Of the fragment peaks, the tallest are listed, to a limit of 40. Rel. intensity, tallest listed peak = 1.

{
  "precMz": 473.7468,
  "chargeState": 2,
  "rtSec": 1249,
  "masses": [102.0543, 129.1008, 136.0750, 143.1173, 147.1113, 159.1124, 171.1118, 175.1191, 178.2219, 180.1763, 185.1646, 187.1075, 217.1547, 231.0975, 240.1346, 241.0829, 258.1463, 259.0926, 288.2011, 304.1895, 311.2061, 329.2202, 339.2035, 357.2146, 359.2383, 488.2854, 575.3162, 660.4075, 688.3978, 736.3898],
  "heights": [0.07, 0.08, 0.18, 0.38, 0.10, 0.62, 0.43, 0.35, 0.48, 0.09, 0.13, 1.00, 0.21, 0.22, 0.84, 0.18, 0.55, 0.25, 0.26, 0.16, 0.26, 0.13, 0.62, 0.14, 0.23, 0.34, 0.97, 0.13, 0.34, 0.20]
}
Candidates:
1) EELSEALR (99%)
Modified residues: none
Chemical formula: C39H67N11O16
Backbone bonds with an ion: 6 of 7
Source protein: Uncharacterized protein (I4F81_008736, A0ACC3C8A8)
Measured neutral mass: 945.479 Da
Stretches of unproven order: none
Marked peaks: 575.3162 y5, 175.1191 y1, 488.2854 y4, 688.3978 y6, 288.2011 y2, 259.0926 b2, 359.2383 y3, 231.0975 a2, 241.0829 b2-H2O, 102.0543 a1

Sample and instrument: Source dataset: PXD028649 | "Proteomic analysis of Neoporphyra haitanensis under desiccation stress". The sample was taken from Pyropia haitanensis. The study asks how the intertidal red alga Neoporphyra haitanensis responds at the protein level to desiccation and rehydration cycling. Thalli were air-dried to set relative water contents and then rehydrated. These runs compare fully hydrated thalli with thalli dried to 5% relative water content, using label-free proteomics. Recorded for this sample: material: thalli; treatment: hydrated (control). Enzymatic digestion was performed using trypsin. Acquisition details: instrument Orbitrap Fusion Lumos, fragmentation HCD.